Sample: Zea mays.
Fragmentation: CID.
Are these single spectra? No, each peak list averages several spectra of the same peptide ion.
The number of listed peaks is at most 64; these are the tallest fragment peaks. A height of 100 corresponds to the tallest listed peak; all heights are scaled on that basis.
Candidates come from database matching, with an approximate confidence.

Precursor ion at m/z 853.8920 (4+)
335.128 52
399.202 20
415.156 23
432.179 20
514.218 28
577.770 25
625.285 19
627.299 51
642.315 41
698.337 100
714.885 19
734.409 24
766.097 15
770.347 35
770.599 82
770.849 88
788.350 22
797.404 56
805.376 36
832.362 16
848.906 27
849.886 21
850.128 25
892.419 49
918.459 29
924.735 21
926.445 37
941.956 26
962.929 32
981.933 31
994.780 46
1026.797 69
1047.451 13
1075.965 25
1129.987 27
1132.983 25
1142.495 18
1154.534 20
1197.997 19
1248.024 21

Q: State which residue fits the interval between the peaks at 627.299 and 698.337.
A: The two peaks differ by 71.038; this matches alanine (A), residue mass 71.037.

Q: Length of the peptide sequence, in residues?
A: Residues: 31.

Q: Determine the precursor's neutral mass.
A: 3411.539 Da [(m/z − 1.00728) × 4].

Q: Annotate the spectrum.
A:
ion	m/z
y4	514.22
y5	627.30
y6	698.34
y7	797.40
y8	926.45
y10	1154.53
y10^2+	577.77
y18^2+	981.93
y19^2+	1047.45
y20^2+	1075.97
y21^2+	1132.98
y23^2+	1248.02
y28^3+	1026.80
y28^4+	770.35
b3	335.13
b4	432.18
b6	642.32
b7	805.38
b8	918.46
b21^2+	1129.99
b4-NH3	415.16
b6-NH3	625.29
b7-NH3	788.35
y28^4+ isotope	770.60
y28^4+ 2nd isotope	770.85

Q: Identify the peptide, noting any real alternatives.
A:
  YGNPPIYITENGMGDVDHGDLPMEVALDDHK [99%]